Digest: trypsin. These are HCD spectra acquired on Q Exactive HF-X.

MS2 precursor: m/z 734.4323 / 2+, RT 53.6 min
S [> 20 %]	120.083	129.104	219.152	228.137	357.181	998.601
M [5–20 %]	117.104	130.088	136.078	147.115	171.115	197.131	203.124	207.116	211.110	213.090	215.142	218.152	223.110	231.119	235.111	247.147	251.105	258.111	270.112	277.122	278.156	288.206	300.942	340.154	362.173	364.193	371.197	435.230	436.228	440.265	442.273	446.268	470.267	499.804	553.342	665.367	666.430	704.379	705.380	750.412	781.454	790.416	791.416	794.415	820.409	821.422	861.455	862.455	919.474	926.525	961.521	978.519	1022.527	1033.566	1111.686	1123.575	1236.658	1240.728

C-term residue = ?
K (lysine).

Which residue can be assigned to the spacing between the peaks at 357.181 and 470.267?
The gap is 113.086, which matches leucine or isoleucine (L/I), residue mass 113.084.

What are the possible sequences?
VQEIPTIQIIDAK
Estimated probability: 99%
Competing matches: none found

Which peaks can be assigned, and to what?
y(1)-H2O: 129.104
y(1)-NH3: 130.088
y(1): 147.115
int(TI-H2O): 197.131
b(2)-NH3: 211.110
int(TI): 215.142
y(2): 218.152
b(2): 228.137
int(QE): 258.111
b(3)-NH3: 340.154
b(3): 357.181
int(QEI): 371.197
y(8)-H2O(2+): 442.273
y(4): 446.268
b(4): 470.267
y(9)(2+): 499.804
int(PTIQI): 553.342
int(PTIQII): 666.430
b(7): 781.454
y(9): 998.601
y(10): 1111.686
y(11): 1240.728

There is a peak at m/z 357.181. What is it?
The ion observed at m/z 357.181 is b(3). It represents the first 3 residues (VQE), charge 1+.

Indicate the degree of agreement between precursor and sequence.
Expected m/z 734.4245; deviation +10.6 ppm.

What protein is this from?
Asparagine--tRNA ligase (asnS, A0AB35G0Q0, Leuconostoc gelidum), residues 2 to 14 (not unique: other genes encoding it, 1).